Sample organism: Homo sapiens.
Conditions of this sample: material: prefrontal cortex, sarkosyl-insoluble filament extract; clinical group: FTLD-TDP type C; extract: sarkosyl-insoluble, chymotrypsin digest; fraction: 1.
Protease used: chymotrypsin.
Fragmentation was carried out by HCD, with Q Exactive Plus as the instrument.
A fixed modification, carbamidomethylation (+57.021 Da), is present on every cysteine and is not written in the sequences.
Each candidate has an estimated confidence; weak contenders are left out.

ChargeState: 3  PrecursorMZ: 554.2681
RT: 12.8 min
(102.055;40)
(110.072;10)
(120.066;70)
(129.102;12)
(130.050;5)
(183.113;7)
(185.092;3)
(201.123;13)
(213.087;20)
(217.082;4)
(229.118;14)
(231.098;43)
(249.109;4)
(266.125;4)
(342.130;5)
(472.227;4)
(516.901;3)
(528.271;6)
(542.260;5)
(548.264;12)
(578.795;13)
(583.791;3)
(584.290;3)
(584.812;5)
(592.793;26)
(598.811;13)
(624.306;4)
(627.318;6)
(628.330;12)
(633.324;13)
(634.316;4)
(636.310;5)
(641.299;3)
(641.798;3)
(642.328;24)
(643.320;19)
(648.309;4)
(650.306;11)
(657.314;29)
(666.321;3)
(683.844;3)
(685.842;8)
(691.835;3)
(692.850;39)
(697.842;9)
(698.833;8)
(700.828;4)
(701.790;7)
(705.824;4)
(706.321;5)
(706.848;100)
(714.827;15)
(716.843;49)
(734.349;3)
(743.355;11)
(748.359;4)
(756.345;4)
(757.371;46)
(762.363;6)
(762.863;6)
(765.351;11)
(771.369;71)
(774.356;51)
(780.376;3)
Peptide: IDGQGRPRTSQSEET
Reliability: 99%
Next best: none
Explained intensity: 59% | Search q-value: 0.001 | Precursor neutral mass: 1659.782 Da | Residues the ladder does not order: G3-Q4, G5-R6, P7-Q11
Annotated peaks:
(102.055;40) (y1-H2O)
(110.072;10) (?)
(120.066;70) (y1)
(129.102;12) (?)
(130.050;5) (?)
(183.113;7) (?)
(185.092;3) (?)
(201.123;13) (a2)
(213.087;20) (?)
(217.082;4) (int SE)
(229.118;14) (b2)
(231.098;43) (y2-H2O)
(249.109;4) (y2)
(266.125;4) (?)
(342.130;5) (?)
(472.227;4) (?)
(516.901;3) (?)
(528.271;6) (?)
(542.260;5) (?)
(548.264;12) (precursor-H2O 3+)
(578.795;13) (?)
(583.791;3) (?)
(584.290;3) (?)
(584.812;5) (?)
(592.793;26) (?)
(598.811;13) (b11 2+)
(624.306;4) (y11 2+)
(627.318;6) (b6)
(628.330;12) (?)
(633.324;13) (b12-H2O 2+)
(634.316;4) (?)
(636.310;5) (?)
(641.299;3) (?)
(641.798;3) (?)
(642.328;24) (b12 2+)
(643.320;19) (?)
(648.309;4) (?)
(650.306;11) (?)
(657.314;29) (?)
(666.321;3) (?)
(683.844;3) (?)
(685.842;8) (?)
(691.835;3) (?)
(692.850;39) (?)
(697.842;9) (b13-H2O 2+)
(698.833;8) (?)
(700.828;4) (?)
(701.790;7) (?)
(705.824;4) (?)
(706.321;5) (?)
(706.848;100) (b13 2+)
(714.827;15) (?)
(716.843;49) (y13 2+)
(734.349;3) (?)
(743.355;11) (?)
(748.359;4) (?)
(756.345;4) (?)
(757.371;46) (?)
(762.363;6) (b14-H2O 2+)
(762.863;6) (b14-NH3 2+)
(765.351;11) (y14-H2O 2+)
(771.369;71) (b14 2+)
(774.356;51) (y14 2+)
(780.376;3) (?)